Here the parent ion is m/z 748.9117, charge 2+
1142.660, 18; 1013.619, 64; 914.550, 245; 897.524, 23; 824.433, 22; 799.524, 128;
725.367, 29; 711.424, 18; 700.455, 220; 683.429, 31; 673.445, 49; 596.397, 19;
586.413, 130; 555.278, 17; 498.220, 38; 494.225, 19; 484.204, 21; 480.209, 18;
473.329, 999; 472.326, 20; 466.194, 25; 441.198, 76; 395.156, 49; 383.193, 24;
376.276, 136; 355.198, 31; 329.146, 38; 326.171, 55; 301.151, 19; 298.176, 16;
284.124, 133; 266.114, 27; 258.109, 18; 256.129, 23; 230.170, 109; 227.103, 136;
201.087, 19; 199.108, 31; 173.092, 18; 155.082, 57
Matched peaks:
| m/z | ion |
|---|---|
| 376.276 | y1 +K(tmt) |
| 473.329 | y2 +P |
| 586.413 | y3 +L |
| 700.455 | y4 +N |
| 799.524 | y5 +V |
| 914.550 | y6 +D |
| 1013.619 | y7 +V |
| 1142.660 | y8 +E |
| 201.087 | b2 +AE |
| 258.109 | b3 +G |
| 484.204 | b5 +PE |
| 683.429 | y4-NH3 |
| 897.524 | y6-NH3 |
| 466.194 | b5-H2O |
| 173.092 | a2 |
| 155.082 | internal GP |
| 199.108 | internal PE-CO |
| 227.103 | internal PE |
| 266.114 | internal EGP-H2O |
| 284.124 | internal EGP |
| 326.171 | internal PEV |
| 329.146 | internal DVN |
| 383.193 | internal GPEV |
| 441.198 | internal PEVD |
| 230.170 | cleaved tag |
Sequence: AEGPEVDVNLPK(tmt), 99%
Mods: a TMT 6/10/11-plex tag on K12
Calculated mass: 1495.8085 Da
Precursor mass error: +0.2 ppm
Intensity explained: 88%
Bond coverage: 10 of 11
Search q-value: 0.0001
Taxon: Mus musculus
Residues whose order the peaks leave open: A1-E2

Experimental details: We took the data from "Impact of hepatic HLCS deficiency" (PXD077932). Sample organism: Mus musculus. Proteins were proteolysed with trypsin. Acquisition details: instrument Orbitrap Fusion Lumos, fragmentation HCD.